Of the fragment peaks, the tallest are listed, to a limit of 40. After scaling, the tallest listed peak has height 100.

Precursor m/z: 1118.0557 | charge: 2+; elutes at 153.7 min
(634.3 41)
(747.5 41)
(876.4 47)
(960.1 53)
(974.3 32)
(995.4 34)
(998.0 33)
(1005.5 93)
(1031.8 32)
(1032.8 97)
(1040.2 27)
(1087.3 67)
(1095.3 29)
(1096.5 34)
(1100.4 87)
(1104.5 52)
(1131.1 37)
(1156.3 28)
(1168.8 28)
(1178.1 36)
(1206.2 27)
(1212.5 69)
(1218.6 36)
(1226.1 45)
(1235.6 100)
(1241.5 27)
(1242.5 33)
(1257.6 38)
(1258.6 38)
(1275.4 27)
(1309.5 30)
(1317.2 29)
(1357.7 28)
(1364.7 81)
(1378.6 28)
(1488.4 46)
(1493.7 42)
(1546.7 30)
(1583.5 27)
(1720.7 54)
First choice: VAGTGEGGLEEMVEELNSGK[TMT6plex]
Certainty: 0.99
Elemental formula: C90[13C]4H156N23[15N]O36S
Error: +1.3 ppm
Intensity explained: 42%
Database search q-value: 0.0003
Protein match: Drebrin-like protein (DBNL, Q9UJU6)
Residues: 42-61
Protein's organism: Homo sapiens
Precursor neutral mass: 2234.097 Da
Fragment matches: 1235.6 y9; 1032.8 y18²⁺; 1005.5 y7; 1364.7 y10; 1212.5 b13-H2O; 1720.7 y14; 1104.5 y8; 876.4 y6; 1493.7 y11; 634.3 y4; 747.5 y5 or y11²⁺; 1583.5 b16-H2O

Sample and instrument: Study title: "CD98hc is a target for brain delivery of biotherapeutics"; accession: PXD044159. Sample organism: Homo sapiens. Protein cleavage by trypsin. Recorded with CID fragmentation (instrument: Orbitrap Fusion). Fragments were measured at unit resolution, so match them within 0.5 m/z.